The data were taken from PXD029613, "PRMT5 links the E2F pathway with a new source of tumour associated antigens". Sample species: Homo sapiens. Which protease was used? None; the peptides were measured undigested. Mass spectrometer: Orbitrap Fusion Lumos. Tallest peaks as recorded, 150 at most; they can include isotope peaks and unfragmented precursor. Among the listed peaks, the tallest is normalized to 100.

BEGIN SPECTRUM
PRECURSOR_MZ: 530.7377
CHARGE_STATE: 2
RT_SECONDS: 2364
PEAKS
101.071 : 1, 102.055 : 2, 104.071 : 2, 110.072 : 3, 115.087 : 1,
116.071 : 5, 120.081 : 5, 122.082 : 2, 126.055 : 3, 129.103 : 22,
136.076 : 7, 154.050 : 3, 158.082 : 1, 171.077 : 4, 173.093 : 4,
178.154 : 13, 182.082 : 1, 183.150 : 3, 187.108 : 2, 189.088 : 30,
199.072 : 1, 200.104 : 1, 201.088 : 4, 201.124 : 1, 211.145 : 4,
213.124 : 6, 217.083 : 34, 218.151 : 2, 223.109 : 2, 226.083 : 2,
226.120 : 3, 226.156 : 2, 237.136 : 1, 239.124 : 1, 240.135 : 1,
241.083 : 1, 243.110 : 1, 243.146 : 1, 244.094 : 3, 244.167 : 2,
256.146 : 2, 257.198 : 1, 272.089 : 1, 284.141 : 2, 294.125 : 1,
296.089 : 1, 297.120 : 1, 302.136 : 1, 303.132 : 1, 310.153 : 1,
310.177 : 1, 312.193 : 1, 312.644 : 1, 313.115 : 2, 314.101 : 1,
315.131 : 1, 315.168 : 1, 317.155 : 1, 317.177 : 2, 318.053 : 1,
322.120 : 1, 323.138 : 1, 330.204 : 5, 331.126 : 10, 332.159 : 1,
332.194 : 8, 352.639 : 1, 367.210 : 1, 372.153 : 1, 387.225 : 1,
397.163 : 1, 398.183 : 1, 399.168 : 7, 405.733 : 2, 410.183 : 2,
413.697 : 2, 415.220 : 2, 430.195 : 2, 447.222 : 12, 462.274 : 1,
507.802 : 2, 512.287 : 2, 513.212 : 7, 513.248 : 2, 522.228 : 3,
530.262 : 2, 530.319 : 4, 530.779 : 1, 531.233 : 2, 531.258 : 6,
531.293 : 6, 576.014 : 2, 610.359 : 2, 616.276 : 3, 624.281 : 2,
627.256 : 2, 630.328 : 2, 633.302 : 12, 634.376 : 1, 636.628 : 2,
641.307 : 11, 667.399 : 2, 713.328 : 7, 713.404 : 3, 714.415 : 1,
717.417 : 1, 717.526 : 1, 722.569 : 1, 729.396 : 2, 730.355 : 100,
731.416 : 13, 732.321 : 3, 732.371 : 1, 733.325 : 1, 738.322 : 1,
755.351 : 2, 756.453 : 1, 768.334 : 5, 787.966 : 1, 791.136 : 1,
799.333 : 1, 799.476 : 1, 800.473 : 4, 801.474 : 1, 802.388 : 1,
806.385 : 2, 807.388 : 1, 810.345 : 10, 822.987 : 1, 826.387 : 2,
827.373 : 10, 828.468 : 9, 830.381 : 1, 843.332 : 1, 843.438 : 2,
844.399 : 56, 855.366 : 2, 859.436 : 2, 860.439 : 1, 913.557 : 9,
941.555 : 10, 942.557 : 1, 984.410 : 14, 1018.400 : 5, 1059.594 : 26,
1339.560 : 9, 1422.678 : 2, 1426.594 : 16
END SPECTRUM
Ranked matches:
1. SENPWDNKA, 0.99
Modified residues: none
Cleavages seen: 6 of 8
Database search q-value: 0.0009
Organism: Homo sapiens
Observed mass: 1059.461 Da
Peak labels:
218.151 y2 +KA
332.194 y3 +N
447.222 y4 +D
633.302 y5 +W
317.155 y5 2+
730.355 y6 +P
844.399 y7 +N
217.083 b2 +SE
331.126 b3 +N
843.332 b7
201.124 y2-NH3
315.168 y3-NH3
430.195 y4-NH3
616.276 y5-NH3
713.328 y6-NH3
826.387 y7-H2O
827.373 y7-NH3
413.697 y7-H2O 2+
199.072 b2-H2O
313.115 b3-H2O
314.101 b3-NH3
189.088 a2
303.132 a3
522.228 precursor-NH3 2+
226.083 EN-H2O internal
243.146 NK internal
244.094 EN internal
256.146 PW-CO internal
284.141 PW internal
398.183 NPW internal
399.168 PWD internal
513.212 NPWD internal
641.307 PWDNK internal
102.055 Imm-E